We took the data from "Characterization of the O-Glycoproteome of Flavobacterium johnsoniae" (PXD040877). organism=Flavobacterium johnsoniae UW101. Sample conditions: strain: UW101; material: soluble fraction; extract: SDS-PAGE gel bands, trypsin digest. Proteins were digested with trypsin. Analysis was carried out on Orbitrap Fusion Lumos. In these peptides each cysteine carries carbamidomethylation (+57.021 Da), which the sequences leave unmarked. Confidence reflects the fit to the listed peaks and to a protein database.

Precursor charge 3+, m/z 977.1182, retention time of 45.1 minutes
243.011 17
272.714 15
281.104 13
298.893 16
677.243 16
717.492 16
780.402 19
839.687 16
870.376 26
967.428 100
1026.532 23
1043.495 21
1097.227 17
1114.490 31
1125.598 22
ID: GLEFPHVFVVGM[+15.9949]EEDLFPSAMSMSTR
Posterior probability: 0.60
Lower-ranked matches: anything else (confidence 0.40)
Observed mass: 2928.333 Da
Labelled peaks:
243.011 17 n/a
272.714 15 n/a
281.104 13 n/a
298.893 16 n/a
677.243 16 n/a
717.492 16 n/a
780.402 19 b7
839.687 16 n/a
870.376 26 y8
967.428 100 y9
1026.532 23 b9
1043.495 21 n/a
1097.227 17 n/a
1114.490 31 y10
1125.598 22 b10